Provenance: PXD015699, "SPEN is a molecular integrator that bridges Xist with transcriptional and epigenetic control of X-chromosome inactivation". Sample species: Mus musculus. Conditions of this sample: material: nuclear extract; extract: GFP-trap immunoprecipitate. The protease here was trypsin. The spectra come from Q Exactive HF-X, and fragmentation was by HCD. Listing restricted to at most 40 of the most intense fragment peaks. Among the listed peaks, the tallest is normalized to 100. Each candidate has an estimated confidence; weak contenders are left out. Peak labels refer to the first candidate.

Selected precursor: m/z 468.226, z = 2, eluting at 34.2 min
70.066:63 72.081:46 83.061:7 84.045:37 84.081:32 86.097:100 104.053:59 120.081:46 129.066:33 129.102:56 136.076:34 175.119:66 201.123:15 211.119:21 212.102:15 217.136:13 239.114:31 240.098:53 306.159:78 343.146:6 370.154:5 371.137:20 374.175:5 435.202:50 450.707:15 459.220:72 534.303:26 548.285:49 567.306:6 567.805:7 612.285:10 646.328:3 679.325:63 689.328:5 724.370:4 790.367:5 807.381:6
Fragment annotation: {"84.045": "imm. E-18", "86.097": "imm. L/I", "104.053": "imm. M", "175.119": "y1", "239.114": "b2-18", "240.098": "b2-17", "306.159": "y2", "370.154": "b3-18", "371.137": "b3-17", "374.175": "internal MLE", "435.202": "y3", "459.220": "parent-18^2", "548.285": "y4", "612.285": "b5-18", "679.325": "y5", "807.381": "y6"}
Best match: QQMLEMR (confidence 0.99)
PTMs: none | Chemical formula: C37H66N12O12S2 | Theoretical neutral mass: 934.4365 Da | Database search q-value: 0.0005 | Species: Mus musculus